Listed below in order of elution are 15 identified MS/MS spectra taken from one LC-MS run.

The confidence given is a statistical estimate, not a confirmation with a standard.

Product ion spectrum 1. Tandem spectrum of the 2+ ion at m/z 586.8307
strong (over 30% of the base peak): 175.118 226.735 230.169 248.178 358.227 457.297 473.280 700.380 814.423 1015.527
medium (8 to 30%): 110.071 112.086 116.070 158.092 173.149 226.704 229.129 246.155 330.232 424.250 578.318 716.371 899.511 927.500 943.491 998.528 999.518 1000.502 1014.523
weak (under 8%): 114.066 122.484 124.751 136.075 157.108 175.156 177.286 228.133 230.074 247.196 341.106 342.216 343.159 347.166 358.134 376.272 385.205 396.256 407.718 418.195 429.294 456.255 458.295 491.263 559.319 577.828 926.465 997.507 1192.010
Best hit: [TMT6plex]-QVQDNLAR [99%]
Monoisotopic mass: 1171.6512 Da
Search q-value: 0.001
Observed mass: 1171.647 Da
Peak annotations:
y(1) 175.12
y(4) 473.28
b(5) 814.42
b(4) 700.38
whole tag 230.17
b(1) 358.23
b(2) 457.30
a(1) 330.23
y(1)-NH3 158.09
b(6) 927.50
imm(R-NH3) 112.09
y(6) 716.37
y(2)-NH3 229.13
parent-NH3++ 578.32
a(6) 899.51
y(2) 246.16
internal VQD 343.16
y(4)-NH3 456.26
parent-H2O++ 577.83
internal VQ 228.13
internal QDN 358.13
internal DN 230.07
y(3)-NH3 342.22
b(2) isotope 458.30
y(1)-H2O 157.11

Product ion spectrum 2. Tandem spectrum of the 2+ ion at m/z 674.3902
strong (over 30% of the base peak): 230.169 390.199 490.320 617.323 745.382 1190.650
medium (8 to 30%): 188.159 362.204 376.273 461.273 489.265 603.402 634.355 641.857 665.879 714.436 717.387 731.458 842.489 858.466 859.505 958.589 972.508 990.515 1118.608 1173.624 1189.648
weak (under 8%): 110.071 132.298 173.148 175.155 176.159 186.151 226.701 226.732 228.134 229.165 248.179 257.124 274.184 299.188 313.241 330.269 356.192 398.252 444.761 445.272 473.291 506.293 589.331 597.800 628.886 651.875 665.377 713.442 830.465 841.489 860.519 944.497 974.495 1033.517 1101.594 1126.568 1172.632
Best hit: [TMT6plex]-C[Carbamidomethyl]VQQINK[TMT6plex] [99%]
Monoisotopic mass: 1346.7746 Da
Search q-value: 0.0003
Observed mass: 1346.766 Da
Peak annotations:
whole tag 230.17
b(1) 390.20
b(4) 745.38
y(2) 490.32
b(3) 617.32
b(2) 489.27
a(1) 362.20
y(1) 376.27
y(3) 603.40
b(5) 858.47
y(4) 731.46
parent-NH3++ 665.88
a(2) 461.27
y(6) 958.59
b(6) 972.51
a(4) 717.39
y(5)-NH3 842.49
y(4)-NH3 714.44
a(3) 589.33
a(5) 830.47
y(2)-NH3 473.29
y(4)-H2O 713.44
internal VQQ 356.19
internal VQ 228.13
internal QQ 257.12

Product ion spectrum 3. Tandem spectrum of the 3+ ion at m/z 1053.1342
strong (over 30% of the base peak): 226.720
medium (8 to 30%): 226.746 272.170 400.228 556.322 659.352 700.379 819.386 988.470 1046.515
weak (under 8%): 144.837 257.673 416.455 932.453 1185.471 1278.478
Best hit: [TMT6plex]-EVSNC[Carbamidomethyl]INC[Carbamidomethyl]DGAGSLTC[Carbamidomethyl]TTC[Carbamidomethyl]QGSGVQPR [90%]
Monoisotopic mass: 3156.3896 Da
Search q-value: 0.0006
Observed mass: 3156.381 Da
Peak annotations:
y(2) 272.17
y(3) 400.23
b(5) 819.39
b(7) 1046.52
y(9) 988.47
b(4) 659.35
y(7) 700.38
y(5) 556.32
b(6) 932.45

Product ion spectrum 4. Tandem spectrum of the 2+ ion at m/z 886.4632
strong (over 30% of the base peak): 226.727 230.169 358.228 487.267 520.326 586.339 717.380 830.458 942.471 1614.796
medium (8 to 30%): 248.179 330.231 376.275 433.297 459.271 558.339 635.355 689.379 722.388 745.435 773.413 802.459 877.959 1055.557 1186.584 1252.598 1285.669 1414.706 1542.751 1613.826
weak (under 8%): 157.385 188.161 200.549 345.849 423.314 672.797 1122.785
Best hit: [TMT6plex]-QEVMIGYSDSGK[TMT6plex] [99%]
Monoisotopic mass: 1770.9228 Da
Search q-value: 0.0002
Observed mass: 1770.912 Da
Peak annotations:
whole tag 230.17
b(4) 717.38
b(2) 487.27
y(7) 942.47
y(3) 520.33
b(3) 586.34
b(1) 358.23
b(5) 830.46
y(8) 1055.56
y(9) 1186.58
y(5) 722.39
b(9) 1252.60
y(2) 433.30
a(2) 459.27
y(11) 1414.71
a(1) 330.23
y(10) 1285.67
y(1) 376.28
a(3) 558.34
y(4) 635.36
a(4) 689.38
a(5) 802.46
parent-NH3++ 877.96

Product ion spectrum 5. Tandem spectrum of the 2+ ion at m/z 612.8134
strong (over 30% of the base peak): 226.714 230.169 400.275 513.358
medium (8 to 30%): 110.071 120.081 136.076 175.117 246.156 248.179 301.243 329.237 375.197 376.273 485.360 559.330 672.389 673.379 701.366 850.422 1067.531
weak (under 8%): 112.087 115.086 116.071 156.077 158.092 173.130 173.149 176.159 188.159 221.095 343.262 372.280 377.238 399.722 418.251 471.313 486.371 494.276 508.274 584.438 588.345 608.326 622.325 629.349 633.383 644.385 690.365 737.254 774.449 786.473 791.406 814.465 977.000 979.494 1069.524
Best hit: [TMT6plex]-FMNIDEAR [90%]
Monoisotopic mass: 1223.6171 Da
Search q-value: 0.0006
Observed mass: 1223.612 Da
Peak annotations:
whole tag 230.17
y(1) 175.12
y(2) 246.16
imm(F) 120.08
b(5) 850.42
y(3) 375.20
b(3) 622.33
y(1)-NH3 158.09
b(1) 377.24
b(6) 979.49
b(2) 508.27
imm(R-NH3) 112.09

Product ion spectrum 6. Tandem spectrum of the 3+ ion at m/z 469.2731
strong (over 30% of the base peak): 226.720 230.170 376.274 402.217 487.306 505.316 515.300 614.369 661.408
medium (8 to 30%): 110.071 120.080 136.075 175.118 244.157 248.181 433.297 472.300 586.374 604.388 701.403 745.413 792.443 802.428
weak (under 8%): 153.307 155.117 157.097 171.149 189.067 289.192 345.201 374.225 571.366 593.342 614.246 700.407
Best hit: [TMT6plex]-DGIVMGVEK[TMT6plex] [99%]
Monoisotopic mass: 1404.8052 Da
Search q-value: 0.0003
Source protein: Proteasome subunit alpha type-3 (PAG1, O23715)
Taxon: Arabidopsis thaliana
Observed mass: 1404.797 Da
Peak annotations:
b(3) 515.30
y(2) 505.32
b(4) 614.37
y(1) 376.27
a(3) 487.31
y(4) 661.41
b(2) 402.22
whole tag 230.17
b(6) 802.43
b(5) 745.41
y(2)-H2O++ 244.16
y(3)-H2O 586.37
y(3) 604.39
y(5) 792.44
internal GV 157.10
b(1) 345.20
internal MG 189.07
a(2) 374.23

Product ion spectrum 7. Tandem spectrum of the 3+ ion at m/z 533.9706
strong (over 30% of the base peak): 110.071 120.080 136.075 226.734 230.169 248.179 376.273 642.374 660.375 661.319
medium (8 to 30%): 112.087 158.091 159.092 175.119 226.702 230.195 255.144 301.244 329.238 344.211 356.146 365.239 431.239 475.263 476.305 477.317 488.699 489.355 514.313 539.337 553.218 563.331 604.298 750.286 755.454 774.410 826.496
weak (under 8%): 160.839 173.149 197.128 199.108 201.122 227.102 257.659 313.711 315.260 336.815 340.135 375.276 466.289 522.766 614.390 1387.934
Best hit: [TMT6plex]-NLGQLAIGEASAAR [99%]
Monoisotopic mass: 1598.8943 Da
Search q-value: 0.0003
Observed mass: 1598.890 Da
Peak annotations:
whole tag 230.17
b(4) 642.37
y(7) 661.32
b(1) 344.21
y(1) 175.12
b(6) 826.50
y(8) 774.41
y(5) 475.26
b(5) 755.45
b(3) 514.31
y(1)-NH3 158.09
y(6) 604.30
imm(R-NH3) 112.09

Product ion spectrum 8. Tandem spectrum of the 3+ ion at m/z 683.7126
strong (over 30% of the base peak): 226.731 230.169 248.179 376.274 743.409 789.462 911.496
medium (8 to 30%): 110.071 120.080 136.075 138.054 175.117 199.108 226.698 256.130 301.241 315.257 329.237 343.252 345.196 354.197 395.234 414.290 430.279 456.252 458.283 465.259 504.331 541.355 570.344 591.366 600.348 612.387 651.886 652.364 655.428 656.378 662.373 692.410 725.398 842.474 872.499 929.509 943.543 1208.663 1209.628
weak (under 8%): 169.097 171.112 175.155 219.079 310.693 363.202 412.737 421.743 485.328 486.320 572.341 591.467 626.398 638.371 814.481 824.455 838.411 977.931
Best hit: [TMT6plex]-DIPTSVSLAM[Oxidation]PTSQK[TMT6plex] [99%]
Monoisotopic mass: 2048.1229 Da
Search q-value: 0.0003
Observed mass: 2048.116 Da
Peak annotations:
whole tag 230.17
y(5) 789.46
y(1) 376.27
b(7)-H2O 911.50
b(5) 743.41
y(3) 591.37
b(2) 458.28
b(4) 656.38
y(4) 692.41
y(2) 504.33
b(7) 929.51
b(6) 842.47
b(1) 345.20
b(5)-H2O 725.40
y(5)++ 395.23
a(2) 430.28
parent-CH4SO+++ 662.37
y(6)-CH4SO 872.50
y(7)-CH4SO 943.54
b(4)-H2O 638.37
a(6) 814.48
y(2)-H2O 486.32

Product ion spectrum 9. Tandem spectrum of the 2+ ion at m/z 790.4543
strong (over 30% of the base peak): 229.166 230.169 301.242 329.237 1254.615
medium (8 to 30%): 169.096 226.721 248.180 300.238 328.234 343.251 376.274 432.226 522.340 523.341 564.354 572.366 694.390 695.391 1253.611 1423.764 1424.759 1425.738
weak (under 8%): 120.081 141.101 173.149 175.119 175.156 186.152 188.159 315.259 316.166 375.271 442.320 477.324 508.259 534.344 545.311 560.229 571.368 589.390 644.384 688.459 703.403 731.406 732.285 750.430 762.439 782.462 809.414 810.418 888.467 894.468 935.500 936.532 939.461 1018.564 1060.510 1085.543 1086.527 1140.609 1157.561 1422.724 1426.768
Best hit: [TMT6plex]-SDIVSVSWTK[TMT6plex] [90%]
Monoisotopic mass: 1578.9023 Da
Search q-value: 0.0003
Source protein: FACT complex subunit SSRP1 (SSRP1, Q05153)
Taxon: Arabidopsis thaliana
Observed mass: 1578.894 Da
Peak annotations:
whole tag 230.17
y(1) 376.27
b(2) 432.23
b(3) 545.31
y(2) 477.32
b(4) 644.38
y(6) 936.53
b(5) 731.41
y(7)-NH3 1018.56
y(4) 750.43

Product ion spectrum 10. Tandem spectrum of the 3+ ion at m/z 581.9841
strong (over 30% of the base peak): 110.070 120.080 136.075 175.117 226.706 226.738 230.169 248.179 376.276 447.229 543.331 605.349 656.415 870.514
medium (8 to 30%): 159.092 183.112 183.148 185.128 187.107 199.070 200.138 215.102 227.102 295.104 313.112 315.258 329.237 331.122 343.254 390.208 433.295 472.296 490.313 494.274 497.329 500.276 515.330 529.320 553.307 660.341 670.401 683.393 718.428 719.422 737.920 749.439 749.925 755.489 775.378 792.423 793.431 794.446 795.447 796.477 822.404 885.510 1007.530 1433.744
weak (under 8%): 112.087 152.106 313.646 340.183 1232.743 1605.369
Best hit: [TMT6plex]-LEALVDVDNVGSQR [99%]
Monoisotopic mass: 1742.9366 Da
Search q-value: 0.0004
Observed mass: 1742.930 Da
Peak annotations:
whole tag 230.17
b(4) 656.42
b(3) 543.33
b(6) 870.51
y(4) 447.23
y(1) 175.12
b(2) 472.30
b(1) 343.25
y(6) 660.34
y(7) 775.38
b(5) 755.49
a(3) 515.33
y(3) 390.21
a(1) 315.26
imm(R-NH3) 112.09

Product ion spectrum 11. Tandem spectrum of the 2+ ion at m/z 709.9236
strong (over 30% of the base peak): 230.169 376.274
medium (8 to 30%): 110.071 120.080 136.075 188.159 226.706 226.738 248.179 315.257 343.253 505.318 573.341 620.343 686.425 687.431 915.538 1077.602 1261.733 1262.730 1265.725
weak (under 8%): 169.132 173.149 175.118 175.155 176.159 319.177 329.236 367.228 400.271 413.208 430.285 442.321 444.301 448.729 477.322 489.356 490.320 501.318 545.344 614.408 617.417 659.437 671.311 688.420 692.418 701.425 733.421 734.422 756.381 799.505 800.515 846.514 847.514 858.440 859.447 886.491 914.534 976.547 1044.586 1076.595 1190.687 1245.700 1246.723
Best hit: [TMT6plex]-LTELLDEK[TMT6plex] [99%]
Monoisotopic mass: 1417.8434 Da
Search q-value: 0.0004
Observed mass: 1417.833 Da
Peak annotations:
whole tag 230.17
y(1) 376.27
y(2) 505.32
b(1) 343.25
b(3) 573.34
a(1) 315.26
y(3) 620.34
b(4) 686.43
b(6) 914.53
b(5) 799.51
y(4) 733.42
b(2) 444.30
a(3) 545.34
y(7) 1076.60
y(5) isotope 847.51
y(5) 846.51

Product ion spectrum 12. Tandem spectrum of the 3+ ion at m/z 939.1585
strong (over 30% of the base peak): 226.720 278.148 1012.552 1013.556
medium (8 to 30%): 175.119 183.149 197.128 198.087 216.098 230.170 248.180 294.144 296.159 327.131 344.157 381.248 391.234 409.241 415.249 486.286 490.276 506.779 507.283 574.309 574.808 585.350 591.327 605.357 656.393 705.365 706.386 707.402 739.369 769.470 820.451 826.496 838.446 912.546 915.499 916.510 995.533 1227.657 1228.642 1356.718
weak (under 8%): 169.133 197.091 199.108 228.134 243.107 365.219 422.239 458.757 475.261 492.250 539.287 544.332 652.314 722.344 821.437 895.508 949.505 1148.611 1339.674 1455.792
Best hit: [Acetyl]-ATPPTLPVTNQQAVQSQPPINTPAFR [90%]
Monoisotopic mass: 2814.4664 Da
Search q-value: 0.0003
Observed mass: 2814.454 Da
Peak annotations:
y(9) isotope 1013.56
y(9) 1012.55
y(9)++ isotope 507.28
y(4) 490.28
y(9)++ 506.78
y(5)++ 296.16
y(8) isotope 916.51
y(8) 915.50
internal PPTL 409.24
internal PPTLPV 605.36
y(11) isotope 1228.64
y(6) 705.37
y(9)-NH3 995.53
y(11) 1227.66
y(1) 175.12
b(3)-H2O 294.14
internal TNQ 344.16
y(5) 591.33
b(2)-H2O 197.09
internal PPIN 422.24
b(5)-H2O 492.25

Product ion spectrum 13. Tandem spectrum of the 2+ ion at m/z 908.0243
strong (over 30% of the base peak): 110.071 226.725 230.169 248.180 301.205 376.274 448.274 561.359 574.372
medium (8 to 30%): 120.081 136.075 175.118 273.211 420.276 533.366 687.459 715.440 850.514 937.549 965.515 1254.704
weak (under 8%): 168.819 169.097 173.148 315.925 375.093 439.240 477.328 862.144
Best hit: [TMT6plex]-AFIPGYSYLPTK[TMT6plex] [99%]
Monoisotopic mass: 1814.0384 Da
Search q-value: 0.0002
Observed mass: 1814.034 Da
Peak annotations:
b(2) 448.27
whole tag 230.17
y(3) 574.37
b(3) 561.36
b(1) 301.21
y(1) 376.27
imm(F) 120.08
a(3) 533.37
y(9) 1254.70
imm(Y) 136.08
a(1) 273.21
a(2) 420.28
y(4) 687.46
y(5) 850.51
b(7) 965.52
y(6) 937.55
b(5) 715.44
y(2) 477.33

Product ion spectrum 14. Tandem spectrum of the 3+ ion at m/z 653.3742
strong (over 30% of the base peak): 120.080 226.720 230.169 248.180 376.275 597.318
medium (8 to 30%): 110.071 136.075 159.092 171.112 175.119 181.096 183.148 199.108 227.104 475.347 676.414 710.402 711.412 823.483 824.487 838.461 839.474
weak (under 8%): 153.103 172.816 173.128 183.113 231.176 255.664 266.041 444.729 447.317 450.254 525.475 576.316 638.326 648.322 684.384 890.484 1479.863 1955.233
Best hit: [TMT6plex]-GYFIQPTVFSNVK[TMT6plex] [99%]
Monoisotopic mass: 1957.1079 Da
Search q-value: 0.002
Observed mass: 1957.101 Da
Peak annotations:
whole tag 230.17
y(1) 376.28
imm(F) 120.08
b(3) 597.32
imm(Y) 136.08
b(5) 838.46
b(4) 710.40
y(5) 823.48
y(4) 676.41
y(2) 475.35
b(2) 450.25
whole tag isotope 231.18

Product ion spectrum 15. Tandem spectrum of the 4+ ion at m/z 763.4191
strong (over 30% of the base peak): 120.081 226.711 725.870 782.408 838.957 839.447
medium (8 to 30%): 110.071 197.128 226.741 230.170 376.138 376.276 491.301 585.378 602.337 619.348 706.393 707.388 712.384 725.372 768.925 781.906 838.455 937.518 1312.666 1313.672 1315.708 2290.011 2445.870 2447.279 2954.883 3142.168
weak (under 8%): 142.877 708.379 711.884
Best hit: [TMT6plex]-LLEPQDC[Carbamidomethyl]VQHILPVIVNFSQDK[TMT6plex] [90%]
Monoisotopic mass: 3049.6676 Da
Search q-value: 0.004
Observed mass: 3049.647 Da
Peak annotations:
imm(F) 120.08
imm(H) 110.07
y(4) 706.39
y(1) 376.28
whole tag 230.17
y(2) 491.30
b(10)++ 725.37
b(3) 585.38
y(3) 619.35
y(4) isotope 707.39
b(12)++ 838.46
y(3)-NH3 602.34
b(11)++ 781.91
b(9) 1312.67
y(4) 2nd isotope 708.38

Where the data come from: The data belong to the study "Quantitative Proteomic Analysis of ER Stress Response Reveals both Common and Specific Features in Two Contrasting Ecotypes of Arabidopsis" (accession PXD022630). Sample from Arabidopsis thaliana. Conditions of this sample: material: whole seedlings. Digestion: trypsin. Tandem mass spectra were obtained on Q Exactive by means of HCD fragmentation.